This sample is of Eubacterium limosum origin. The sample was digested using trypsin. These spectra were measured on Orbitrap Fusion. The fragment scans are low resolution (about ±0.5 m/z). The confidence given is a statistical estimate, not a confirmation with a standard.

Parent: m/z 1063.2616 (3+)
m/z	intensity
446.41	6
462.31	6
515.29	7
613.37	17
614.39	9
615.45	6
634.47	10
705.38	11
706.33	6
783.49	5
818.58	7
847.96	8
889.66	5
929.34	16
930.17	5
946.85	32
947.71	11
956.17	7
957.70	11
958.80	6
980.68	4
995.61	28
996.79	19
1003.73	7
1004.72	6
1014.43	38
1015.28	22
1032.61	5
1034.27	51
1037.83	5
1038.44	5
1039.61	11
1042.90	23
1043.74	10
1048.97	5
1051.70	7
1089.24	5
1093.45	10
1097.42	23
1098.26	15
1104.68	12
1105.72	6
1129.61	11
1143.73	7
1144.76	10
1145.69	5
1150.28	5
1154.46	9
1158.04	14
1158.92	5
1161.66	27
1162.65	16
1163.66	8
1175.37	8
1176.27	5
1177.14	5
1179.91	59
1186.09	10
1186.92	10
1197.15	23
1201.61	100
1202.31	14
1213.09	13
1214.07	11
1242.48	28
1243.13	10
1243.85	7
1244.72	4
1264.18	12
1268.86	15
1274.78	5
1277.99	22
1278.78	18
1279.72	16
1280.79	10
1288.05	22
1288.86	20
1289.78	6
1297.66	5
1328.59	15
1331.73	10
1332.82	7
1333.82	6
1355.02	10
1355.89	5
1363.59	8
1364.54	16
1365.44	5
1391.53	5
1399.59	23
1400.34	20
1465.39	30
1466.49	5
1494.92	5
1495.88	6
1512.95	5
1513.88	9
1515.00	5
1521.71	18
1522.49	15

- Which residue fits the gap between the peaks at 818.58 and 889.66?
  Here the gap is 71.08, a match for alanine (A) with its residue mass of 71.04.

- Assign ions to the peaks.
  462.31 = y4 | 634.47 = y6 | 705.38 = y7 | 818.58 = y8 | 889.66 = y9 | 1003.73 = y10 | 1104.68 = y11 | 1161.66 = y12 | 1274.78 = y13 | 1331.73 = y14 | 1494.92 = y15 | 1097.42 = y21²⁺ | 995.61 = b9 | 929.34 = b16²⁺ | 957.70 = b17²⁺ | 1014.43 = b18²⁺ | 1042.90 = b19²⁺ | 1093.45 = b20²⁺ | 1150.28 = b21²⁺ | 1186.09 = b22²⁺ | 1242.48 = b23²⁺ | 1277.99 = b24²⁺ | 1328.59 = b25²⁺ | 1399.59 = b27²⁺ | 1521.71 = b29²⁺ | 515.29 = y5-H2O | 1268.86 = b24-H2O²⁺ | 706.33 = y7+i | 996.79 = b9+i | 1105.72 = y11+i | 1162.65 = y12+i | 1332.82 = y14+i

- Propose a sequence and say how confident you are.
  IVGILKEEIPPYIEVYGLGTNALATAAMLK (near certain, 99%)